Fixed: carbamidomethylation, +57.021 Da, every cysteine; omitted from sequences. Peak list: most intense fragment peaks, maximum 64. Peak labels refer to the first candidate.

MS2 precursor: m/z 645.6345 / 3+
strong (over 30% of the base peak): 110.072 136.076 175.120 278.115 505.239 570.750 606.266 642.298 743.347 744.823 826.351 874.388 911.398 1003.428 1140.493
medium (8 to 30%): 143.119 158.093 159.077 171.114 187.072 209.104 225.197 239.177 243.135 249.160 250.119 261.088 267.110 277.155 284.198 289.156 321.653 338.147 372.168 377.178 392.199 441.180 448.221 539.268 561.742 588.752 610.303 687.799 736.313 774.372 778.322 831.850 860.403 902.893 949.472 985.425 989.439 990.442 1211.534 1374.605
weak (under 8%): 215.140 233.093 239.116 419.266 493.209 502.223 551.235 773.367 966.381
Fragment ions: Imm-H (110.072), Imm-Y (136.076), a2 (143.119), y1-NH3 (158.093), int AS (159.077), b2 (171.114), y1 (175.120), int AH (209.104), int TH (239.116), int LY-CO (249.160), int YN-CO (250.119), int HE (267.110), int LY (277.155), int YN (278.115), b3 (284.198), y6^2 (321.653), int AHE (338.147), int YAH (372.168), y3 (377.178), int YNY (441.180), y4 (448.221), y9-H2O^2 (493.209), y9^2 (502.223), y5 (505.239), y14^3 (551.235), y10-H2O^2 (561.742), y10^2 (570.750), y11^2 (606.266), y6 (642.298), y12^2 (687.799), y13-NH3^2 (736.313), y7 (743.347), y13^2 (744.823), y14^2 (826.351), y8 (874.388), y16-NH3^2 (902.893), y16^2 (911.398), y9-H2O (985.425), y9 (1003.428), y10 (1140.493), y11 (1211.534), y12 (1374.605)
Candidate peptides:
1) IGLYNYAHEMTHGASDR (high)
PTMs: none | Theoretical neutral mass: 1933.8741 Da | Precursor mass error: +3.9 ppm | Bond coverage: 15 of 16 | Precursor neutral mass: 1933.882 Da | Order not shown by the fragments: S15-D16

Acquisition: The sample was obtained from Homo sapiens. How were the ions fragmented? By HCD.